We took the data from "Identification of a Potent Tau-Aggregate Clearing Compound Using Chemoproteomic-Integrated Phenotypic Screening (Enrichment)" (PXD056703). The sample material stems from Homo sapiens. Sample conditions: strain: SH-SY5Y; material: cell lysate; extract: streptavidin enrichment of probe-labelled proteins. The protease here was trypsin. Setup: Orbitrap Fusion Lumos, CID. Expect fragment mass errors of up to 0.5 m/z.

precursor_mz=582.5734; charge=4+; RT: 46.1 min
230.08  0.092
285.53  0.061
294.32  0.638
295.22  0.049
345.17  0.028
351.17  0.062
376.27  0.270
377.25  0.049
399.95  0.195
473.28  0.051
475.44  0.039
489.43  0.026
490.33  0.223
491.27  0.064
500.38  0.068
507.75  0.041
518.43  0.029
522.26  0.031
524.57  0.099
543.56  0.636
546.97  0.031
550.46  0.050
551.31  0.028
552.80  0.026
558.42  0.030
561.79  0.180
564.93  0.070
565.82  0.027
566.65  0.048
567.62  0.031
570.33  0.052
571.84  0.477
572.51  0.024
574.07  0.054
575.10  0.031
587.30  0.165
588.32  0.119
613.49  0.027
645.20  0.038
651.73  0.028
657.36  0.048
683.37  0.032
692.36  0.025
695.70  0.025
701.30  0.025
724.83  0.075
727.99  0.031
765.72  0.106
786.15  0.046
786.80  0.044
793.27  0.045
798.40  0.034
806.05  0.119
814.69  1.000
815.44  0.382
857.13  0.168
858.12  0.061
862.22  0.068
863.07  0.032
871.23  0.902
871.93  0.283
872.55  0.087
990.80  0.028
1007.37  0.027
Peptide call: (+229.16)-RPAEDTDRETVAGIPNK(+229.16) (99%)
Molecular formula: C93[13C]8H169N27[15N]2O33
Bond coverage: 8 of 16
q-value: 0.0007
Source protein: AT-rich interactive domain-containing protein 2 (ARID2, Q68CP9)
Residues: 1517-1533
Neutral mass: 2326.264 Da
Explained peaks: {"294.32": "y3 2+", "376.27": "y1", "377.25": "y1 M+1", "399.95": "b5 2+", "490.33": "y2", "491.27": "y2 M+1", "524.57": "b12 3+", "543.56": "b13 3+", "587.30": "y3", "657.36": "y10 2+", "683.37": "b4", "765.72": "y12 2+", "798.40": "b5", "814.69": "b13 2+", "871.23": "b14 2+"}